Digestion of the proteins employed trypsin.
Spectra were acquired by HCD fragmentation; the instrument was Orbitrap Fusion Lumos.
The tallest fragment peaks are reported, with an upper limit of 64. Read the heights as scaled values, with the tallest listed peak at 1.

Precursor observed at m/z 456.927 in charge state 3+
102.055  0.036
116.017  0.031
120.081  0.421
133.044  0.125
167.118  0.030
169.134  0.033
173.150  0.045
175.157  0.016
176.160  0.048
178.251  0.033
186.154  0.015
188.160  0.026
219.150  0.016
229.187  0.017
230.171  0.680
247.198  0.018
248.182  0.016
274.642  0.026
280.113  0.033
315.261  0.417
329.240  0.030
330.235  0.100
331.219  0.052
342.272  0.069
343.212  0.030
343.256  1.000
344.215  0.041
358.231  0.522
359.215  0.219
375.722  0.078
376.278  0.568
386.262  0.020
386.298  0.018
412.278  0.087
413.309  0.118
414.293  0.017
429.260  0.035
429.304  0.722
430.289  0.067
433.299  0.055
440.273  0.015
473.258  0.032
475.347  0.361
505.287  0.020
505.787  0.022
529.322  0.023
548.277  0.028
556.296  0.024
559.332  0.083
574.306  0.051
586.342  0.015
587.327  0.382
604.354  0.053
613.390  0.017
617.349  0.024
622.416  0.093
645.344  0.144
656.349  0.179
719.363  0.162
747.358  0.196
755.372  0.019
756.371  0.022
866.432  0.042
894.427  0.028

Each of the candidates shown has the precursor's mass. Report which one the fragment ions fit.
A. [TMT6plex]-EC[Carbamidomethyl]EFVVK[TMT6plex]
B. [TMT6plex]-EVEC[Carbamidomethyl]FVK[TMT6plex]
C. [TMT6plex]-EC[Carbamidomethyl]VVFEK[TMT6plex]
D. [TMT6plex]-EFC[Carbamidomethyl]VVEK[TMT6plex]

[TMT6plex]-EVEC[Carbamidomethyl]FVK[TMT6plex], listed as B. Matched b and y fragment ions: 5 for A, 8 for B, 3 for C and 3 for D.

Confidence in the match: near certain
Peak labels:
ion	m/z
E immonium	102.055
F immonium	120.081
C(cam) immonium	133.044
tag ion	230.171
a1	331.219
b1	359.215
y1	376.278
a2	430.289
b2-H2O	440.273
y2	475.347
y6(2+)	505.787
a3	559.332
b3	587.327
y3	622.416
a4	719.363
b4	747.358
a5	866.432
b5	894.427